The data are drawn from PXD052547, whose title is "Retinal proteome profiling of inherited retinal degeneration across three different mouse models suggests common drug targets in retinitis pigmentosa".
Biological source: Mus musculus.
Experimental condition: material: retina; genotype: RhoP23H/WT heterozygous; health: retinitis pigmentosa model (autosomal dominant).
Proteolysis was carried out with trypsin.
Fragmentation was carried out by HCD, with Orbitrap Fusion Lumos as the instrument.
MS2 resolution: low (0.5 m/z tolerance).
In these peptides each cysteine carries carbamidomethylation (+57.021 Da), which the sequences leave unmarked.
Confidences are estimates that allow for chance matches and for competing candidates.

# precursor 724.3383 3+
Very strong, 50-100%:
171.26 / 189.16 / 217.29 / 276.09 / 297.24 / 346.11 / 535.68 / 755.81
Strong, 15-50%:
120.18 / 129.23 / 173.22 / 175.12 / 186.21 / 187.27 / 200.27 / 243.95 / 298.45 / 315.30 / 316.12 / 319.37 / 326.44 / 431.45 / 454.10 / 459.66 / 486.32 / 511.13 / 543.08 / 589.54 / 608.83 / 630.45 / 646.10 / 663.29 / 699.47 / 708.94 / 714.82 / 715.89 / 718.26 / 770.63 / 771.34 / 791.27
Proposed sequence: SEEITTGSAWFSFLESHN[+0.9840]K, uncertain
Measured neutral mass: 2169.993 Da
Assignments: 200.27 y3++; 486.32 y4; 755.81 y13++; 217.29 b2; 346.11 b3; 718.26 b7; 129.23 y1-H2O; 189.16 a2; 120.18 imm F